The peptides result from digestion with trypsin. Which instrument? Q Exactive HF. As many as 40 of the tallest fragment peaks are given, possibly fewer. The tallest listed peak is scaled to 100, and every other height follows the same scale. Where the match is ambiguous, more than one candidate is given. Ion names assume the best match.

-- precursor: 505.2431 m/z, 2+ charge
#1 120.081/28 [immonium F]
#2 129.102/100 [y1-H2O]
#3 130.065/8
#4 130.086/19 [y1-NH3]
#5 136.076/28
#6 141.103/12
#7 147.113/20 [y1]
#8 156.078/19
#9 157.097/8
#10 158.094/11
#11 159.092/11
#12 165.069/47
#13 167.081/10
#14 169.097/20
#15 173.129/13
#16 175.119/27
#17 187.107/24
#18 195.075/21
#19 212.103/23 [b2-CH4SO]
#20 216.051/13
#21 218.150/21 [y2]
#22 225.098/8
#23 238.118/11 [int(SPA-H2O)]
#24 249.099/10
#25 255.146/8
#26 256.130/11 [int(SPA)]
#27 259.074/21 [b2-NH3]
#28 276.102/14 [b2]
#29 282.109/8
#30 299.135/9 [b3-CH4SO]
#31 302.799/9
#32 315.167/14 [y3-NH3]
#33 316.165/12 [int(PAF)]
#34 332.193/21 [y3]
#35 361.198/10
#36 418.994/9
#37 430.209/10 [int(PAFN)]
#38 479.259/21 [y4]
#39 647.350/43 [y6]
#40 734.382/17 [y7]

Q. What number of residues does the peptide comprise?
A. Peptide length = 9 residues.

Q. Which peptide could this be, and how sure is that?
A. M[Oxidation]QSPAFNAK
Probability: 0.99